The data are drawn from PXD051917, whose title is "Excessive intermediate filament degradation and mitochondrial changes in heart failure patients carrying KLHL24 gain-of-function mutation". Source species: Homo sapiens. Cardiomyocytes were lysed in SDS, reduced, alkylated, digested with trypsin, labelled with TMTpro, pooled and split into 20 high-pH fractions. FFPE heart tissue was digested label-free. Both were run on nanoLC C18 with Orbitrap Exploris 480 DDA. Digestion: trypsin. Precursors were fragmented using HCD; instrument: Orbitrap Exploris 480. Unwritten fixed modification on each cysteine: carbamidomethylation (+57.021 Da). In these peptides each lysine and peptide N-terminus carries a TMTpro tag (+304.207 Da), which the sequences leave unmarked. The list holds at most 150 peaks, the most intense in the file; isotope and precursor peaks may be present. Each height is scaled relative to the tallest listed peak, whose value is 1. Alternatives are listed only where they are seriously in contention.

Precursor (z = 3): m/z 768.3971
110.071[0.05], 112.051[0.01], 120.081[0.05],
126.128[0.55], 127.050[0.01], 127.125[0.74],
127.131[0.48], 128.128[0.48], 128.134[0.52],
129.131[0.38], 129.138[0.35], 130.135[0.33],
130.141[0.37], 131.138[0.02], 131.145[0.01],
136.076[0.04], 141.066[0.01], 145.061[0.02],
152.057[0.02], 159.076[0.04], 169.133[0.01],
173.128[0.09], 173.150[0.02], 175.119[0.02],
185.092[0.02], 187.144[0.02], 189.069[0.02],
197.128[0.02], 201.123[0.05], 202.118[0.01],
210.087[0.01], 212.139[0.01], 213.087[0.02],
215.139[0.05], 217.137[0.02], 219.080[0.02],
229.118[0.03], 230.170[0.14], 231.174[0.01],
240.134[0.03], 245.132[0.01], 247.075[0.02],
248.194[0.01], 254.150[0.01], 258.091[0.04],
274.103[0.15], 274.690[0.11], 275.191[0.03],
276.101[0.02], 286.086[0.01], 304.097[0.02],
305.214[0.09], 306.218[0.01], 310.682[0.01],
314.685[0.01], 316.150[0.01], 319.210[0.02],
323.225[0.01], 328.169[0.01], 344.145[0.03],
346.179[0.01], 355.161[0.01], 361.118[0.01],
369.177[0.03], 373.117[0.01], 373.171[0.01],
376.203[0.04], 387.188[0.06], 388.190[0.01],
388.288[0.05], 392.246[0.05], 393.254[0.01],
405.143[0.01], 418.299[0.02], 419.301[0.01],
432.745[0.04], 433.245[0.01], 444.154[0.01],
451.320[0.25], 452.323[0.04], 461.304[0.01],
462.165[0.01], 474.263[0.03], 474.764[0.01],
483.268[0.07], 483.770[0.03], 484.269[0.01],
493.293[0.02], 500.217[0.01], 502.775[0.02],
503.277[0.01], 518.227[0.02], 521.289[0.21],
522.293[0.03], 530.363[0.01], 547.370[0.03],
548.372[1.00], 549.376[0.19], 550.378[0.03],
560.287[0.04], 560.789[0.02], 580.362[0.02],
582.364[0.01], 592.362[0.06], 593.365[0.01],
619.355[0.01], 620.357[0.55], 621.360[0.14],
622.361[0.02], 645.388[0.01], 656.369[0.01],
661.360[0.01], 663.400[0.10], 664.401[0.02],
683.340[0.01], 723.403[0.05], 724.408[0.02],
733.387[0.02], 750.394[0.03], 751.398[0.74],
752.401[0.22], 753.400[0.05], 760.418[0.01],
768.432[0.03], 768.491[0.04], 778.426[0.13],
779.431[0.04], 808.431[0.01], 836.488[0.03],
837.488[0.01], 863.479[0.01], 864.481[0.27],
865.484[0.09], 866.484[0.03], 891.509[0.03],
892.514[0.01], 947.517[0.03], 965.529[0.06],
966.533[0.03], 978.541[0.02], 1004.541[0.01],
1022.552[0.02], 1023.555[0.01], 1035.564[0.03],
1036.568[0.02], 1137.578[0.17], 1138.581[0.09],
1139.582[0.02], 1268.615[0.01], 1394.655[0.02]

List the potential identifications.
SEVMLTGDMGSLDDPK
Confidence: 99%

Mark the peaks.
reporter: 126.128
GS-H2O internal: 127.050
reporter: 127.125
reporter: 127.131
reporter: 128.128
reporter: 128.134
reporter: 129.131
reporter: 129.138
reporter: 130.135
reporter: 130.141
reporter: 131.138
reporter: 131.145
TG-H2O internal: 141.066
GS internal: 145.061
TG internal: 159.076
SL-CO internal: 173.128
DP-CO internal: 185.092
LT-CO internal: 187.144
MG internal: 189.069
LT-H2O internal: 197.128
SL internal: 201.123
DP internal: 213.087
LT internal: 215.139
ML-CO internal: 217.137
DM-CO internal: 219.080
EV internal: 229.118
ML internal: 245.132
DM internal: 247.075
MGS-H2O internal: 258.091
TGD internal: 274.103
y2(2+): 274.690
y2(2+)+i: 275.191
MGS internal: 276.101
GDM internal: 304.097
intact tag: 305.214
intact tag+i: 306.218
SLD internal: 316.150
MLT-H2O internal: 328.169
LDD internal: 344.145
MLT internal: 346.179
GDMG internal: 361.118
GSLD internal: 373.171
LTGD internal: 387.188
LTGD internal+i: 388.190
b1: 392.246
TGDM internal: 405.143
y1: 451.320
y1+i: 452.323
a2: 493.293
b2: 521.289
b2+i: 522.293
y2-H2O: 530.363
y2: 548.372
y2+i: 549.376
y2+2i: 550.378
a3: 592.362
a3+i: 593.365
b3: 620.357
b3+i: 621.360
b3+2i: 622.361
y3-H2O: 645.388
y3: 663.400
y3+i: 664.401
a4: 723.403
a4+i: 724.408
b4-H2O: 733.387
b4: 751.398
b4+i: 752.401
b4+2i: 753.400
y4-H2O: 760.418
y4: 778.426
y4+i: 779.431
a5: 836.488
a5+i: 837.488
b5: 864.481
b5+i: 865.484
b5+2i: 866.484
y5: 891.509
y5+i: 892.514
b6-H2O: 947.517
b6: 965.529
b6+i: 966.533
y6: 978.541
b7-H2O: 1004.541
b7: 1022.552
b7+i: 1023.555
y7: 1035.564
y7+i: 1036.568
b8: 1137.578
b8+i: 1138.581
b8+2i: 1139.582
b9: 1268.615
b11-H2O: 1394.655

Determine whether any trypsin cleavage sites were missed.
Missed cleavages: none.

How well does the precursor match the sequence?
Theoretical m/z 768.3967; mass error +0.6 ppm.

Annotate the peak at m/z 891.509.
That peak, m/z 891.509, is y5: the last 5 residues (LDDPK), charge 1+.